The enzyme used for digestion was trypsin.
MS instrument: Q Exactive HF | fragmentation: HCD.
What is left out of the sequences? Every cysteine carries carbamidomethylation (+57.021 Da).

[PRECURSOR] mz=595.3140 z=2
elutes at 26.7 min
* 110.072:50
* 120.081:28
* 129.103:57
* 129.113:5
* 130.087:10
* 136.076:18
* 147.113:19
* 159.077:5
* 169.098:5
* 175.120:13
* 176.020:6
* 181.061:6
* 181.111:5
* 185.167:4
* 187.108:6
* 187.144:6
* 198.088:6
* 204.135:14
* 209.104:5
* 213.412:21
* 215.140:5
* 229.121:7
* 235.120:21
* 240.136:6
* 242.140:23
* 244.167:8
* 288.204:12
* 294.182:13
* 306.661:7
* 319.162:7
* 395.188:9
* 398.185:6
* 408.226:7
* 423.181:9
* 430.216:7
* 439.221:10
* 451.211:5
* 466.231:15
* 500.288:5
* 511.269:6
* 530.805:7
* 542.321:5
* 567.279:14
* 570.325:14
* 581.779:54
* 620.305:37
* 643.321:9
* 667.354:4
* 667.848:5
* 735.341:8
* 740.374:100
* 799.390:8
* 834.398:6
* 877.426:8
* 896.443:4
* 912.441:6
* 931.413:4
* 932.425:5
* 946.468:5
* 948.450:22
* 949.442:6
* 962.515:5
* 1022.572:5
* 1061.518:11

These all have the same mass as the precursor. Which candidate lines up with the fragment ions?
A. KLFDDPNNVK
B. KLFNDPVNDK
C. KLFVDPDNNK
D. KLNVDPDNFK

D, i.e. KLNVDPDNFK. Matches among the b and y ions: 3 for A, 3 for B, 4 for C and 10 for D.

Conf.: high, 99%
Ion assignments: 120.081 [immonium F] | 129.103 [y(1)-H2O] | 130.087 [y(1)-NH3] | 147.113 [y(1)] | 294.182 [y(2)] | 408.226 [y(3)] | 570.325 [b(5)] | 620.305 [y(5)] | 735.341 [y(6)] | 834.398 [y(7)] | 896.443 [b(8)] | 931.413 [y(8)-NH3] | 948.450 [y(8)] | 1061.518 [y(9)]